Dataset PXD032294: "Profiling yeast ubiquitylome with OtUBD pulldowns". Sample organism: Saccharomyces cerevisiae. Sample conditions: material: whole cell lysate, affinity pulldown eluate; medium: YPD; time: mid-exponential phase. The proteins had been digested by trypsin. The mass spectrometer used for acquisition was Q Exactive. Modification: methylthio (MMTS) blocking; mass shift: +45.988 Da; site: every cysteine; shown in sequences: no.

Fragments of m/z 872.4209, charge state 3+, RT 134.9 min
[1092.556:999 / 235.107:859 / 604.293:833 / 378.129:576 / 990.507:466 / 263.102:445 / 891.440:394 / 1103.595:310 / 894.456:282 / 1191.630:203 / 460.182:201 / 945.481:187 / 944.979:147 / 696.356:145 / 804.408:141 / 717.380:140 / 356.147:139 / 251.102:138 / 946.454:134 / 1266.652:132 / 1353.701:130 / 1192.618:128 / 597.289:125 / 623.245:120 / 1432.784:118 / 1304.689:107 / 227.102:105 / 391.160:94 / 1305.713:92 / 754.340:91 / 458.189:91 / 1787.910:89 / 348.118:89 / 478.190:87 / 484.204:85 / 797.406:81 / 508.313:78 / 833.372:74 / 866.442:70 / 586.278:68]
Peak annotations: y4 (508.313), y9 (1092.556), y10 (1191.630), y16 (1787.910), y16^2 (894.456), y17^2 (944.979), b2 (263.102), b3 (378.129), a2 (235.107), int(PE) (227.102), int(YS) (251.102), int(PEE) (356.147), int(PEEGA) (484.204), int(PEEGAL) (597.289), y17^2 13C (945.481)
Proposed sequence: DFDYSVTPEEGALVPEKDDTFLK
Probability correct: 90%
Modified residues: none | Bonds covered: 7 of 22 | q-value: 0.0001 | Source protein: Oxysterol-binding protein homolog 4 (KES1, P35844) | Residues: 364-386 | Protein's organism: Saccharomyces cerevisiae | Order taken from the database: D1-F2, Y4-V6, P8-L13, P15-D19, T20-K23